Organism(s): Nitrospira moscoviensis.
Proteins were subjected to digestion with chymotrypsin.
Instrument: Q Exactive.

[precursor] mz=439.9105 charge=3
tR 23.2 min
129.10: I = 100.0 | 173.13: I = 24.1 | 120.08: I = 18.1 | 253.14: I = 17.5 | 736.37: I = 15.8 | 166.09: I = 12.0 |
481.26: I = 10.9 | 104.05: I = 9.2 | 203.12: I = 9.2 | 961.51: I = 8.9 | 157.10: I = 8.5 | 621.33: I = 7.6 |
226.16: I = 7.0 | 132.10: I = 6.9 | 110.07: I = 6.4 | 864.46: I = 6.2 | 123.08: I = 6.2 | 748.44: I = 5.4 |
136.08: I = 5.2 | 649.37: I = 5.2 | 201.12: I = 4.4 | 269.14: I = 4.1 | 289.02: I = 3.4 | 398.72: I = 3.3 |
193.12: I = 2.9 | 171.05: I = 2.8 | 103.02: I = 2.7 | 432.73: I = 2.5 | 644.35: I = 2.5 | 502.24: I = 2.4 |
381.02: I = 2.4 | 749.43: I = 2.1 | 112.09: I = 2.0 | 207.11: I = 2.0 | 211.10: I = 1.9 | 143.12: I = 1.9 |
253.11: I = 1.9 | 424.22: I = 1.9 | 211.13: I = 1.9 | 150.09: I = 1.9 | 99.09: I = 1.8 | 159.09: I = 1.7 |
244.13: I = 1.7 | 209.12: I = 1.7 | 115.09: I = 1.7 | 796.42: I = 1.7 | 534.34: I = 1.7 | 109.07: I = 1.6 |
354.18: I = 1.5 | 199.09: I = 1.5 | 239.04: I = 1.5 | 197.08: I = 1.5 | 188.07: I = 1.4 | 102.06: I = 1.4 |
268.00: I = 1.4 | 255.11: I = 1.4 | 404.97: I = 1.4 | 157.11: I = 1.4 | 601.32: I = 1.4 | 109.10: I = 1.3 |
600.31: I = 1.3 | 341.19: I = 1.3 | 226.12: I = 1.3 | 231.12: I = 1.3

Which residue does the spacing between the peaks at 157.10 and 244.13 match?
The spacing comes out at 87.03. That corresponds to serine (S), residue mass 87.03.

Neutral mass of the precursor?
Neutral mass = 3 × (m/z − 1.00728) = 1316.710 Da.

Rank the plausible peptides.
1) GVSLPKDGRLEF (prob. 99%)

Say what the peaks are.
a2 = 129.10; int. SL-CO = 173.13; imm(F) = 120.08; y6 = 736.37; y1 = 166.09; y8^2 = 481.26; y8 = 961.51; b2 = 157.10; y5 = 621.33; int. PK = 226.16; y7 = 864.46; int. SL = 201.12; y7^2 = 432.73; imm(R-NH3) = 112.09; y7-NH3^2 = 424.22; b3 = 244.13; imm(E) = 102.06; b3-H2O = 226.12

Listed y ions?
y1, y5, y6, y7 and y8.

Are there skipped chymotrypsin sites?
Missed sites: 1, after L10.

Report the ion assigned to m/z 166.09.
Assignment for m/z 166.09: y1, i.e. the last residue (F), charge 1+.

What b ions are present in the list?
b2 and b3.